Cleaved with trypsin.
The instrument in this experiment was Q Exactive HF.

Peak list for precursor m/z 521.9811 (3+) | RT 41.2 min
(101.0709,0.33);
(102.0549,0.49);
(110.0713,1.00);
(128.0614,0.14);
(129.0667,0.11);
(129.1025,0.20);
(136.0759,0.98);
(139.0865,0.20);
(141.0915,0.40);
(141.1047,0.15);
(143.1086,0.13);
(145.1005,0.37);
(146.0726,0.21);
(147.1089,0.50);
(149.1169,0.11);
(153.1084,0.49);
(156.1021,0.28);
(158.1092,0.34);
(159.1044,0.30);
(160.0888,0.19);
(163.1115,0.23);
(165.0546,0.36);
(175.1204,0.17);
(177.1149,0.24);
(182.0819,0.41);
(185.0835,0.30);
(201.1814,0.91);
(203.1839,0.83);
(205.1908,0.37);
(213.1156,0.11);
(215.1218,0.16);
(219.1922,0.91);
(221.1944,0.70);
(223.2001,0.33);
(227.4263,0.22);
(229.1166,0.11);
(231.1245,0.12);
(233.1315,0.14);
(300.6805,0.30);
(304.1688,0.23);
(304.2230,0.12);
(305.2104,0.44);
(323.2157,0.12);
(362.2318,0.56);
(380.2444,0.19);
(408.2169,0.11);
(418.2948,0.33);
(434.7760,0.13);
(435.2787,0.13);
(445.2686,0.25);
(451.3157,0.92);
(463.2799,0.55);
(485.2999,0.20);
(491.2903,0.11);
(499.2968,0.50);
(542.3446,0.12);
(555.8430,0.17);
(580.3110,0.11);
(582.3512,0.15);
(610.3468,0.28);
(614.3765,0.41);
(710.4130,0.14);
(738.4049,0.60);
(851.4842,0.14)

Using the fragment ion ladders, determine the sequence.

A precursor at m/z 521.9811 with charge 3+ means a neutral mass of 1562.921 Da.

The b series goes from the N-terminus, and its starting value is a proton (1.007):
b1 362.2318: +361.2245 = G with the terminal +304.21
b2 463.2799: +101.0481 = T
b3 610.3468: +147.0669 = F
b4 738.4049: +128.0581 = Q
b5 851.4842: +113.0793 = L/I
Step from the last b ion to MH+ less water: 694.43 = residues not identified by this step

These steps get as far as (+304.21)-GTFQL{694.43}, leaving the gaps open. L is written for L/I.

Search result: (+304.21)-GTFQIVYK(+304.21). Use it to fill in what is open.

694.43 = VYK(+304.21) (calculated 694.432)
The whole peptide comes to 1562.928 Da, against 1562.921 measured.

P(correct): 0.99
Peak assignments: 136.0759 Imm-Y, 451.3157 y1, 738.4049 b4, 362.2318 b1, 463.2799 b2, 305.2104 intact tag, 614.3765 y2, 101.0709 Imm-Q, 610.3468 b3, 445.2686 b2-H2O, 582.3512 a3, 710.4130 a4, 851.4842 b5